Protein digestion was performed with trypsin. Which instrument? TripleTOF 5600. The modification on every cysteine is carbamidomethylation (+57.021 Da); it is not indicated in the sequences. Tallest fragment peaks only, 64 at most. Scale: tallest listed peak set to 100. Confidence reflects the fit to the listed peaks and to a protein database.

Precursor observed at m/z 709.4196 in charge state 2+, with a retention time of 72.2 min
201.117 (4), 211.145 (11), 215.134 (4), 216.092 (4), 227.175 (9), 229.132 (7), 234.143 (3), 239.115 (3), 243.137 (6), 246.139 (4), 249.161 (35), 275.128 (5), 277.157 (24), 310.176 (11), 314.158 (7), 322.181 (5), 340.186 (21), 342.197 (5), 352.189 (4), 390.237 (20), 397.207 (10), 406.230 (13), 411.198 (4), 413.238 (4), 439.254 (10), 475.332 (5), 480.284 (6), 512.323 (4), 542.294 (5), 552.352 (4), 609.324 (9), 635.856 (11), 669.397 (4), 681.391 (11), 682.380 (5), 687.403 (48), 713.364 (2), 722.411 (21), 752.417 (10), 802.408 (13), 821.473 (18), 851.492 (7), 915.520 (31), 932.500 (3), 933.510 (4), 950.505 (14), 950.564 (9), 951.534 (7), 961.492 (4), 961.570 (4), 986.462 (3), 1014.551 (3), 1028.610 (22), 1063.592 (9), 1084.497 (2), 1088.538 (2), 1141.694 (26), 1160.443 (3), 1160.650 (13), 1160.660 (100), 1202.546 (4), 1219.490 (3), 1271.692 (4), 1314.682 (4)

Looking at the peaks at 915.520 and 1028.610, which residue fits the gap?
Spacing 113.090 -> leucine or isoleucine (L/I), residue mass 113.084.

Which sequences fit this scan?
YILILDPAIATSK
Posterior probability: 99%
Lower-ranked matches: -

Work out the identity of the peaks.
{"y2": 234.143, "a2": 249.161, "b2": 277.157, "b3": 390.237, "internal LDPA": 397.207, "y4": 406.230, "internal ILDP": 439.254, "y7-H2O": 669.397, "y7": 687.403, "y9": 915.520, "y10": 1028.610, "y11": 1141.694}

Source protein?
Maltase (A0A8K9XXQ2), residues 307 to 319; number of other genes with the same peptide: 8.

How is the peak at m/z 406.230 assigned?
m/z 406.230 = y4; the last 4 residues (ATSK), charge 1+.